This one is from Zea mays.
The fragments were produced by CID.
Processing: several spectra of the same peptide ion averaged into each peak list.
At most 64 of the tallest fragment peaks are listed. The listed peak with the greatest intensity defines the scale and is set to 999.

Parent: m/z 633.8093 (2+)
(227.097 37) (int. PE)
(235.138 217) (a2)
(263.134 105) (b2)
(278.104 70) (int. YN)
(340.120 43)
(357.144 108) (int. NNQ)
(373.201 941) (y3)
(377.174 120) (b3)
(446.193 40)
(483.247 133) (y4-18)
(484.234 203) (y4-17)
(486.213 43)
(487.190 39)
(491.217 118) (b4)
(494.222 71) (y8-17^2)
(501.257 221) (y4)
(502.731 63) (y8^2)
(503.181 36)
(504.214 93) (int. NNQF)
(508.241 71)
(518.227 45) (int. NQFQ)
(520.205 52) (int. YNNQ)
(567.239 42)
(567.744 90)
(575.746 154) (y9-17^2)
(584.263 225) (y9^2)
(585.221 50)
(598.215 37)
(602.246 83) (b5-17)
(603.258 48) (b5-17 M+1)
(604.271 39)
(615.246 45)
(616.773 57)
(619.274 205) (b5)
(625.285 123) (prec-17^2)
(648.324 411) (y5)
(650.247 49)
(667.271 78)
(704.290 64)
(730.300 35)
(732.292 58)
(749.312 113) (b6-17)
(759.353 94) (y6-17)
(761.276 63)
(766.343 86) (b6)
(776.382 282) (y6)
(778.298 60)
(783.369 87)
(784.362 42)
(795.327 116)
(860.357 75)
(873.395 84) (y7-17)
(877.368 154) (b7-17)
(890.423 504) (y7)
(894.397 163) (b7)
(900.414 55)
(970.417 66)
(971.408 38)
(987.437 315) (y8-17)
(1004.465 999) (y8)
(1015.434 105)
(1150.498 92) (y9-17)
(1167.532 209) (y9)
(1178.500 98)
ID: VYNNQFQPEK
P(correct): 99%
Modifications: none; Chemical formula: C57H83N15O18; Explained intensity: 80%